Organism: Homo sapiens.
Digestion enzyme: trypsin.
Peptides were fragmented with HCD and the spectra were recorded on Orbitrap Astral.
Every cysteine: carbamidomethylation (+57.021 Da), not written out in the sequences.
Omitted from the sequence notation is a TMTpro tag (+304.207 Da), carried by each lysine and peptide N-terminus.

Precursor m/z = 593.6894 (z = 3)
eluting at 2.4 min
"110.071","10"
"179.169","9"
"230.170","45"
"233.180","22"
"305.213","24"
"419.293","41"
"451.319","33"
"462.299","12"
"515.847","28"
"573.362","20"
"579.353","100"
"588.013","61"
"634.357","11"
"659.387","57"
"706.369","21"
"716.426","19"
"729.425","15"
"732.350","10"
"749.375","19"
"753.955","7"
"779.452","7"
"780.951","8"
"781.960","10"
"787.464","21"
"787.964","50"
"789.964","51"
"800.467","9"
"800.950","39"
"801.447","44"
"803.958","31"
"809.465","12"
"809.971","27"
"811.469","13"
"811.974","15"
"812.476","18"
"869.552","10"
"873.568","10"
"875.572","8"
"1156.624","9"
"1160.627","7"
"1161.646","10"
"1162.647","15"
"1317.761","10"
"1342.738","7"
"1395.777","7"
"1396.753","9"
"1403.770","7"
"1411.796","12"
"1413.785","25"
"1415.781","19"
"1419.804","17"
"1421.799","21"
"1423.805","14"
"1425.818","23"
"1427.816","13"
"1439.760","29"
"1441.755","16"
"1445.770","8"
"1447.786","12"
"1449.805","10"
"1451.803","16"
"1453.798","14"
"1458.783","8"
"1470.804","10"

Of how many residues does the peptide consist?
7 residues.

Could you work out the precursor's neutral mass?
1778.046 Da; that is (m/z − 1.00728) times 3.

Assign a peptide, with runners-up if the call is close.
R[Deamidated]GDDFKK
Probability: 0.90
Other contenders: nothing close

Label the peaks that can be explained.
588.013 (parent-NH3 3+), 659.387 (y6 2+), 451.319 (y1), 515.847 (y3 2+), 305.213 (cleaved tag), 573.362 (y4 2+), 749.375 (b4), 462.299 (b1), 732.350 (b4-NH3), 1317.761 (y6)

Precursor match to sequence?
The computed m/z is 593.6909; the error is therefore -2.5 ppm.

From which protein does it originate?
UBX domain-containing protein 4 (UBXN4, Q92575), residues 474 to 480.

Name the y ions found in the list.
y1, y3, y4 and y6.

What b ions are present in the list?
b1 and b4.